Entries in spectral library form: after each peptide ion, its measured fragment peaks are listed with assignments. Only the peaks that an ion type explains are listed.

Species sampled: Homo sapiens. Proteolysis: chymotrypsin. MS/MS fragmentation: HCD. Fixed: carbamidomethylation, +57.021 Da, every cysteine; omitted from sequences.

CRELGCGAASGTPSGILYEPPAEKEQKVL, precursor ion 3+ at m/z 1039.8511
224.1023,3 [int. PSG-H2O] / 242.1132,6 [int. PSG] / 277.1544,3 [int. LY] / 355.1975,11 [int. PSGI] / 468.2819,6 [int. PSGIL] / 523.2875,5 [int. PPAEK] /
559.2650,4 [b4] / 569.8271,41 [y10++] / 610.7610,7 [b12++] / 625.3427,4 [y11-H2O++] / 631.3441,3 [int. PSGILY] / 722.3093,10 [b15-H2O++] /
731.3144,8 [b15++] / 744.4616,4 [y6] / 772.4218,4 [y13++] / 776.3176,4 [b6] / 778.8511,9 [b16-H2O++] / 779.3524,10 [b16-H2O++ 13C] /
787.8563,15 [b16++] / 835.3936,7 [b17-H2O++] / 844.3983,10 [b17++] / 904.3762,9 [b8] / 949.5162,6 [y17++] / 975.4133,15 [b9] /
1034.1780,3 [precursor-NH3+++] / 1041.5940,11 [y9] / 1062.4457,8 [b10] / 1119.4659,6 [b11] / 1120.6360,3 [y10-H2O] / 1138.6466,100 [y10] /
1192.5211,7 [a12] / 1202.5044,5 [b12-H2O] / 1220.5139,50 [b12] / 1249.6780,6 [y11-H2O] / 1267.6886,14 [y11] / 1404.6003,4 [b14] /
1430.7513,19 [y12] / 1461.6189,10 [b15] / 1543.8352,10 [y13] / 1544.8391,11 [y13 13C] / 1574.7029,11 [b16] / 1687.7858,9 [b17] /
1850.8518,4 [b18] / 1898.0311,4 [y17] / 1979.8953,12 [b19] / 1980.8971,17 [b19 13C]
Chance of being right: 99%

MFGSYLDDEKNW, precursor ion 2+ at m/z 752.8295
136.0757,18 [imm. Y] / 159.0916,15 [imm. W] / 205.0971,12 [y1] / 251.1213,100 [a2] / 279.1162,28 [b2] / 302.1135,10 [y2-NH3] /
319.1403,12 [y2] / 336.1377,17 [b3] / 447.2353,15 [y3] / 576.2782,11 [y4] / 806.3315,21 [y6] / 919.4158,20 [y7] /
1169.5101,10 [y9] / 1209.5092,10 [y10-NH3] / 1226.5317,31 [y10]
Chance of being right: 90%